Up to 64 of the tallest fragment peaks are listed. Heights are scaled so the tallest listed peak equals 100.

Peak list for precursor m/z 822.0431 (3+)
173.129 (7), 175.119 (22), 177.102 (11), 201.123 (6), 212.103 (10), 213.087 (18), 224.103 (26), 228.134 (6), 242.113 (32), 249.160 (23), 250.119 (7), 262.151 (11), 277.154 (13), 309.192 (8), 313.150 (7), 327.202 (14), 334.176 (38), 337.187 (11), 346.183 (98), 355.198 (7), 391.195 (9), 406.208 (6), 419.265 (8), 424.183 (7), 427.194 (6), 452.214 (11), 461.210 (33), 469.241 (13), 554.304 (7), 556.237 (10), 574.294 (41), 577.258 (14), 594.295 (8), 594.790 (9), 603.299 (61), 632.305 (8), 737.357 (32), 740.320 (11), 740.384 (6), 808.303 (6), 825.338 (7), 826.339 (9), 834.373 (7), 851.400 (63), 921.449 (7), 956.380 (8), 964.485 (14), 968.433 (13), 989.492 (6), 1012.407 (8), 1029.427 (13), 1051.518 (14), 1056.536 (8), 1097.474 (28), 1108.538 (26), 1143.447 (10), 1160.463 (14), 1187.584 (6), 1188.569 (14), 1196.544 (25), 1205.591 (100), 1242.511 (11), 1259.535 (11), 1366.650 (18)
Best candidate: GFPDPNTNEGMVPGSINYIDGNR
Assignment confidence: 99%
Chemical formula: C105H158N30O37S
Calculated mass: 2463.1125 Da
Taxon: Aliivibrio salmonicida
Precursor neutral mass: 2463.107 Da
Residues the ladder does not order: G1-G10, G21-N22
Peaks accounted for:
SI-CO internal	173.129
y1	175.119
a2	177.102
SI internal	201.123
PN internal	212.103
PD internal	213.087
PGS-H2O internal	224.103
IN internal	228.134
PGS internal	242.113
YI-CO internal	249.160
YI internal	277.154
PNT internal	313.150
y3	346.183
PGSI internal	355.198
INY internal	391.195
PDPN internal	424.183
PNTN internal	427.194
y4	461.210
PGSIN internal	469.241
PNTNE internal	556.237
y5	574.294
y11-H2O^2	594.295
y11-NH3^2	594.790
y11^2	603.299
PGSINY internal	632.305
y6	737.357
b8-NH3	826.339
y7-NH3	834.373
y7	851.400
y8	964.485
b10-NH3	1012.407
b10	1029.427
y9	1051.518
y10	1108.538
b11-NH3	1143.447
b11	1160.463
y11-H2O	1187.584
y11-NH3	1188.569
y11	1205.591
b12-NH3	1242.511
b12	1259.535

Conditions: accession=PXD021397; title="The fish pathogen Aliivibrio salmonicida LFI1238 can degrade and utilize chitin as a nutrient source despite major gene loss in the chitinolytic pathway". The analysed material came from Aliivibrio salmonicida LFI1238. The sample: strain: LFI1238; medium: minimal medium with 1% beta-chitin as sole carbon source; time: mid-exponential phase. Enzyme: trypsin. Peptides were fragmented with HCD and the spectra were recorded on Q Exactive.